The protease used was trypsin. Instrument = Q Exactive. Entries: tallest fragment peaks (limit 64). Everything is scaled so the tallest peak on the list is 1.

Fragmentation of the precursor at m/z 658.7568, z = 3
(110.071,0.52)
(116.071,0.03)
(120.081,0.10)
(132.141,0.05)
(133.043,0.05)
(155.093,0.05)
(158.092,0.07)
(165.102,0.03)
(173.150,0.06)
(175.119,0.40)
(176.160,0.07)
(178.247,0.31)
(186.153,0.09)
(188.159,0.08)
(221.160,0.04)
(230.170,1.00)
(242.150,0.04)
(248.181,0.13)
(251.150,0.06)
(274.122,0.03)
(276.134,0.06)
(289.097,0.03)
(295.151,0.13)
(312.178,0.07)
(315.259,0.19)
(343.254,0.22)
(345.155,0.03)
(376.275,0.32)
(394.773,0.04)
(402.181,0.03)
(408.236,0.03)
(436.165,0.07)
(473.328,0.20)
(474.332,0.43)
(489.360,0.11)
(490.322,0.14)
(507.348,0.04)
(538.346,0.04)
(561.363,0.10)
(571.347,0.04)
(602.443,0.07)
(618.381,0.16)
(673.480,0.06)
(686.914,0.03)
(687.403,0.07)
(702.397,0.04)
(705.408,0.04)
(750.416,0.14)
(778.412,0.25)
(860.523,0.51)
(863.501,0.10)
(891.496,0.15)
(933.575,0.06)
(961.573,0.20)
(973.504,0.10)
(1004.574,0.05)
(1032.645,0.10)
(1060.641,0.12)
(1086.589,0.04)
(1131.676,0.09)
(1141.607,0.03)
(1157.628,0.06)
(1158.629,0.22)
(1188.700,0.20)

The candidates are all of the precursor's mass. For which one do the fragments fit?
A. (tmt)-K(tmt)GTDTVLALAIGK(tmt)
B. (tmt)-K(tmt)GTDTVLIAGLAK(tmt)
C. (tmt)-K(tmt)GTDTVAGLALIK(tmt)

C; (tmt)-K(tmt)GTDTVAGLALIK(tmt). Matching the b and y ions to the spectrum gives 5 for A, 5 for B and 11 for C.

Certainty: 0.99
Matched peaks:
230.170,whole tag
242.150,int(AGL)
376.275,y_1
489.360,y_2
507.348,y_8^2
602.443,y_3
673.480,y_4
686.914,b_10^2
860.523,b_4
933.575,a_5
961.573,b_5
1032.645,a_6
1060.641,b_6
1131.676,b_7
1188.700,b_8